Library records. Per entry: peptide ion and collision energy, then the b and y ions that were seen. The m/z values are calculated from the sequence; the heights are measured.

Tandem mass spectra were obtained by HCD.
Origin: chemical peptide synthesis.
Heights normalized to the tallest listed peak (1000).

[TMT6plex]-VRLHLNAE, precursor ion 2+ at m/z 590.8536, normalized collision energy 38
148.060,40 <y1>
219.098,90 <y2>
329.239,40 <b1>
333.140,50 <y3>
368.245,410 <b4^2>
424.787,260 <b5^2>
446.225,30 <y4>
481.809,1000 <b6^2>
485.340,110 <b2>
517.327,310 <b7^2>
583.283,60 <y5>
598.424,40 <b3>
696.367,20 <y6>
735.483,150 <b4>
848.567,50 <b5>
852.469,50 <y7>

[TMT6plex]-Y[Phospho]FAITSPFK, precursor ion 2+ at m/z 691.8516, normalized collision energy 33
147.113,340 <y1>
294.181,200 <y2>
391.234,1000 <y3>
473.200,130 <b1>
478.266,290 <y4>
579.314,190 <y5>
620.268,110 <b2>
804.389,520 <b4>
905.437,140 <b5>
992.469,120 <b6>
1236.590,70 <b8>

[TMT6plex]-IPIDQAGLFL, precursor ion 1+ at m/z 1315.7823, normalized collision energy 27
279.170,10 <y2>
343.254,680 <b1>
440.307,30 <b2>
553.391,190 <b3>
648.372,20 <y6>
668.418,1000 <b4>
763.398,20 <y7>
796.477,270 <b5>
867.514,330 <b6>
924.535,210 <b7>
973.535,650 <y9>
1037.619,570 <b8>
1184.688,430 <b9>

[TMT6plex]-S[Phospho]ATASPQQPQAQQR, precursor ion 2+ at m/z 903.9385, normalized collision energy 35
175.119,70 <y1>
303.178,20 <y2>
397.169,90 <b1>
431.236,30 <y3>
468.206,20 <b2>
502.273,40 <y4>
540.781,10 <y9^2>
640.290,20 <b4>
727.385,190 <y6>
855.443,1000 <y7>
952.434,20 <b7>
983.502,30 <y8>
1080.554,200 <y9>
1167.587,90 <y10>
1238.624,50 <y11>
1339.671,40 <y12>
1410.708,50 <y13>

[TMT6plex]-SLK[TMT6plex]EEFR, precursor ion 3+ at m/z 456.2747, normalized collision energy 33
175.119,330 <y1>
317.202,40 <b1>
322.187,820 <y2>
394.276,140 <b3^2>
430.286,30 <b2>
451.230,90 <y3>
458.797,320 <b4^2>
469.269,30 <y5^2>
523.318,1000 <b5^2>
525.811,40 <y6^2>
580.273,10 <y4>
596.853,210 <b6^2>

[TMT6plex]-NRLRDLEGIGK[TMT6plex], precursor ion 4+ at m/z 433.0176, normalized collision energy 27
295.514,1000 <b5^3>
376.223,400 <b7^3>
376.276,200 <y1>
395.230,800 <b8^3>
592.341,600 <b8^2>
845.529,200 <y6>